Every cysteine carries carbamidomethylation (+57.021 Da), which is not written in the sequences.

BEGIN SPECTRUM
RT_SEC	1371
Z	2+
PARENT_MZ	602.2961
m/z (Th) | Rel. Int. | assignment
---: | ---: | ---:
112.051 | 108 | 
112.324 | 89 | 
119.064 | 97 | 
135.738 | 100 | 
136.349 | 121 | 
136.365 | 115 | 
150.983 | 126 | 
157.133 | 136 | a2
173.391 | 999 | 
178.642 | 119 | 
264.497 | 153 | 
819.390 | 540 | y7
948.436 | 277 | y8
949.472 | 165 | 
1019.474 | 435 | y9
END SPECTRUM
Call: LAAESELEEGR (90%)
PTMs: none | Formula: C49H82N14O21 | Calculated mass: 1202.5779 Da | Mass error: -0.2 ppm | Bonds covered: 3 of 10 | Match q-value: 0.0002 | From protein: Cell wall synthesis protein Wag31 (FEAC_18950, A0A0D8FTG4) | Location: 124-134 | Protein's organism: Ferrimicrobium acidiphilum

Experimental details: The sample is from Ferrimicrobium acidiphilum DSM 19497. The sample: run type: fraction series; strain: DSM 19497; material: cells; fraction: basic reverse phase fraction 12. Proteins were digested with trypsin. The measurements used Orbitrap Fusion as the mass spectrometer and HCD for fragmentation.